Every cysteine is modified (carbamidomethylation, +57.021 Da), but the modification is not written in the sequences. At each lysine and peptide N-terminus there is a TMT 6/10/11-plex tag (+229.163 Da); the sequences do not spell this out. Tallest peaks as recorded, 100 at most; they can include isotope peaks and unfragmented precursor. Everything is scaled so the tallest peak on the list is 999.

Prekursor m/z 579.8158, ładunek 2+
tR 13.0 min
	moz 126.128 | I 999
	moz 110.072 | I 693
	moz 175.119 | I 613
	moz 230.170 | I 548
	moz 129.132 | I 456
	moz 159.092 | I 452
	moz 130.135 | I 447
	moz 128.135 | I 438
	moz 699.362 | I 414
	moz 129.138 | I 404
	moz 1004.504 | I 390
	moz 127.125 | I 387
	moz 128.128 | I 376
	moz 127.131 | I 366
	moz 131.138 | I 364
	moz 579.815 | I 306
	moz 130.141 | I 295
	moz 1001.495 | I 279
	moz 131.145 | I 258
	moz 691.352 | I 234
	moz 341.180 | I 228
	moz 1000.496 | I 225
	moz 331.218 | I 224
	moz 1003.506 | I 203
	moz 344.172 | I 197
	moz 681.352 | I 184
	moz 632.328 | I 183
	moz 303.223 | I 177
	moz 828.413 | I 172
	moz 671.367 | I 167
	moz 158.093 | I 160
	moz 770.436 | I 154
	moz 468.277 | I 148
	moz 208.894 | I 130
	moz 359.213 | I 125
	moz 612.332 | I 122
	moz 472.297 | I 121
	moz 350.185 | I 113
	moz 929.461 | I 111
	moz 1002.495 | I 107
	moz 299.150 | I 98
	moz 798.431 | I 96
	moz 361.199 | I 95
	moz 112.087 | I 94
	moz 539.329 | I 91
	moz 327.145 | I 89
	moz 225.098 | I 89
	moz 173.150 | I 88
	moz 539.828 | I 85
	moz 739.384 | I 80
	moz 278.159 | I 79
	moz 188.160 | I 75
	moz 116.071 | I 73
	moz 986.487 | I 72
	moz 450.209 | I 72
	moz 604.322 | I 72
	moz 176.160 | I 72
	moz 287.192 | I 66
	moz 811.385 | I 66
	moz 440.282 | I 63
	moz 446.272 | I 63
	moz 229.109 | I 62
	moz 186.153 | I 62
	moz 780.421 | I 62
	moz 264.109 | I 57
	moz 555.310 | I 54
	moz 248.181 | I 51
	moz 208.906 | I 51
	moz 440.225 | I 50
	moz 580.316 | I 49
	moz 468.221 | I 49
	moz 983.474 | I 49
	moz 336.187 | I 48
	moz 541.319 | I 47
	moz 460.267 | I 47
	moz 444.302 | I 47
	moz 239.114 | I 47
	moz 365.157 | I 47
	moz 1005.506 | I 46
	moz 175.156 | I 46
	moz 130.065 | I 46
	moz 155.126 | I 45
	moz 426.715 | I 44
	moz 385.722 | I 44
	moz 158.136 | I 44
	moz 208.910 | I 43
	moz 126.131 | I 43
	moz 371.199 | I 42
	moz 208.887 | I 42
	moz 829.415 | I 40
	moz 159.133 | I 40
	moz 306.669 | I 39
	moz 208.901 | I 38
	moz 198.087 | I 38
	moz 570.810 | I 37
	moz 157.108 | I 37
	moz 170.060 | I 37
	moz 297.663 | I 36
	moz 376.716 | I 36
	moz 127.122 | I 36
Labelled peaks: y(1) 175.12; y(2) 361.20; y(3) 460.27; y(5) 604.32; y(6) 691.35; y(7) 828.41; b(1) 331.22; b(2) 468.28; b(3) 555.31; b(4) 612.33; b(4)^2 306.67; b(5) 699.36; b(5)^2 350.19; b(6) 798.43; y(1)-H2O 157.11; y(1)-NH3 158.09; y(2)-NH3 344.17; y(7)-NH3 811.39; b(4)-H2O^2 297.66; b(5)-H2O 681.35; b(5)-H2O^2 341.18; b(6)-H2O 780.42; a(1) 303.22; a(2) 440.28; a(5) 671.37; a(6) 770.44; precursor-H2O^2 570.81; precursor^2 579.82; internal-HS 225.10; imm(H) 110.07; imm(R-NH3) 112.09; imm(W) 159.09; tag ion 230.17; tag reporter 126.13; tag reporter 126.13; tag reporter 127.12; tag reporter 127.13; tag reporter 127.13; tag reporter 128.13; tag reporter 128.14; tag reporter 129.13; tag reporter 129.14; tag reporter 130.14; tag reporter 130.14; tag reporter 131.14; tag reporter 131.15; precursor^2 M+1 580.32; y(7) M+1 829.42
Proposed sequence: THSGSVWR
Estimated probability: 99%
PTMs: only the fixed ones | Molecular formula: C48[13C]4H80N15[15N]O14 | Calculated mass: 1157.6144 Da | Matched intensity: 72% | Backbone bonds with an ion: 7 of 7 | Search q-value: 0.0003 | Protein match: Nucleoporin SEH1 (SEH1L, Q96EE3) | Species: Homo sapiens | Neutral mass: 1157.617 Da | Order not fixed by the main ion series: none

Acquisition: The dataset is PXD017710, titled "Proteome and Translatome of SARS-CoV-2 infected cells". The origin of the sample is Homo sapiens. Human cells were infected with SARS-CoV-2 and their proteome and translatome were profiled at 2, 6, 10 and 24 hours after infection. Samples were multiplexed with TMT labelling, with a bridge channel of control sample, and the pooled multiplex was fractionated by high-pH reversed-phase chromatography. Recorded for this sample: run type: fraction series; material: cells; fraction: 8. The peptides result from digestion with trypsin. For these measurements the instrument was Q Exactive HF and fragmentation was done by HCD.